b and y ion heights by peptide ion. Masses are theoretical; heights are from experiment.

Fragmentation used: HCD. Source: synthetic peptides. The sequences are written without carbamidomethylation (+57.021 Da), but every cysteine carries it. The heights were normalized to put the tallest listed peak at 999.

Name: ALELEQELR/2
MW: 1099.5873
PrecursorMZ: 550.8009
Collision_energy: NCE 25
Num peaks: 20
175.1190 119 y1
185.1284 804 b2
273.1557 9 y4(2+)
288.2030 140 y2
314.1711 461 b3
337.6770 32 y5(2+)
394.2191 30 y6(2+)
417.2456 150 y3
427.2551 97 b4
458.7404 130 y7(2+)
515.2824 114 y8(2+)
545.3042 365 y4
556.2977 58 b5
674.3468 675 y5
684.3563 20 b6
787.4308 780 y6
813.3989 27 b7
916.4734 999 y7
926.4829 15 b8
1029.5575 10 y8

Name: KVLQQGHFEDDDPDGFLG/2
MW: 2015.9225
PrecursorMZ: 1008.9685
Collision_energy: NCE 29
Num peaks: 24
189.1234 143 y2
228.1707 65 b2
336.1918 32 y3
341.2547 86 b3
469.3133 46 b4
534.2853 44 b9(2+)
591.7988 49 b10(2+)
597.3719 61 b5
605.2930 459 y6
649.3122 84 b11(2+)
654.3933 48 b6
706.8257 717 b12(2+)
720.3199 31 y7
755.3521 65 b13(2+)
791.4523 226 b7
812.8655 407 b14(2+)
841.3763 999 b15(2+)
914.9105 919 b16(2+)
938.5207 174 b8
971.4525 302 b17(2+)
1067.5632 134 b9
1182.5902 79 b10
1297.6172 110 b11
1412.6440 246 b12

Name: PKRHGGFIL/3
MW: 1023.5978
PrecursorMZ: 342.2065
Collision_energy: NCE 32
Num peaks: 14
132.1019 999 y1
226.1550 44 b2
245.1860 15 y2
260.1612 22 b4(2+)
288.6719 73 b5(2+)
317.1826 379 b6(2+)
382.2561 126 b3
390.7168 764 b7(2+)
447.2589 45 b8(2+)
519.3150 52 b4
576.3365 58 b5
633.3580 397 b6
643.3562 27 y6
780.4264 393 b7

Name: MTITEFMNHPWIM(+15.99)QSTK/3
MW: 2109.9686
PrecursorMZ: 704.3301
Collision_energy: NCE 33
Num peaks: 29
147.1128 223 y1
233.0954 999 b2
248.1605 231 y2
335.1925 280 y3
346.1795 58 b3
447.2272 95 b4
455.2286 31 y7(2+)
463.2511 160 y4
503.7549 175 y8(2+)
572.2844 103 y9(2+)
610.2865 228 y5
629.3058 99 y10(2+)
694.8261 146 y11(2+)
723.3705 179 y6
751.3520 15 b12(2+)
768.3604 442 y12(2+)
832.8816 314 y13(2+)
883.4055 803 y14(2+)
888.8989 24 b14(2+)
909.4499 134 y7
939.9475 357 y15(2+)
982.9388 26 b16(2+)
990.4713 186 y16(2+)
1006.5026 773 y8
1143.5615 104 y9
1257.6045 84 y10
1388.6125 39 b11
1388.6449 39 y11
1535.7134 20 y12

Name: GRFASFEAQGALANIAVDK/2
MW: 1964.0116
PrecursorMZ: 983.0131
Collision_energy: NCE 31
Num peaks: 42
147.1128 437 y1
214.1299 63 b2
262.1397 999 y2
361.2082 643 y3
432.2453 869 y4
497.7407 46 b9(2+)
519.2674 65 b5
526.2514 186 b10(2+)
545.3293 220 y5
561.7700 377 b11(2+)
618.3120 305 b12(2+)
653.8306 247 b13(2+)
659.3723 193 y6
666.3358 73 b6
710.8521 266 b14(2+)
730.4094 209 y7
767.3940 462 b15(2+)
767.3990 462 y15(2+)
795.3784 276 b7
802.9126 79 b16(2+)
802.9175 79 y16(2+)
843.4935 105 y8
866.4155 163 b8
909.9603 38 b18(2+)
914.5306 38 y9
971.5520 110 y10
994.4741 257 b9
1051.4956 92 b10
1099.6106 36 y11
1122.5327 366 b11
1170.6477 98 y12
1235.6167 231 b12
1299.6903 30 y13
1306.6538 252 b13
1420.6968 270 b14
1446.7587 22 y14
1533.7809 129 b15
1533.7908 129 y15
1604.8180 157 b16
1604.8279 157 y16
1703.8864 73 b17
1818.9133 57 b18

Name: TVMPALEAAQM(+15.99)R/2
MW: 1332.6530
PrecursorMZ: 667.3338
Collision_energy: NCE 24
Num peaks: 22
175.1190 9 y1
201.1234 372 b2
322.1544 11 y2
332.1638 113 b3
417.7105 4 y7(2+)
429.2166 9 b4
450.2129 33 y3
453.2291 4 y8(2+)
500.2537 18 b5
501.7555 999 y9(2+)
521.2501 59 y4
567.2758 745 y10(2+)
592.2872 101 y5
613.3378 30 b6
721.3298 153 y6
742.3804 15 b7
813.4175 12 b8
834.4138 92 y7
884.4546 3 b9
905.4509 57 y8
1002.5037 689 y9
1133.5442 114 y10

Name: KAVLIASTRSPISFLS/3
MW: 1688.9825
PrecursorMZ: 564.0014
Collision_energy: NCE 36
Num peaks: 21
106.0499 488 y1
200.1394 84 b2
219.1339 359 y2
298.7101 11 b6(2+)
299.2078 176 b3
412.2918 250 b4
453.2344 6 y4
470.8005 42 b9(2+)
514.3166 183 b10(2+)
525.3759 253 b5
562.8430 112 b11(2+)
596.4130 95 b6
619.3850 345 b12(2+)
662.9010 999 b13(2+)
683.4450 23 b7
736.4352 412 b14(2+)
792.9772 32 b15(2+)
940.5938 27 b9
1027.6259 46 b10
1237.7627 8 b12
1324.7947 18 b13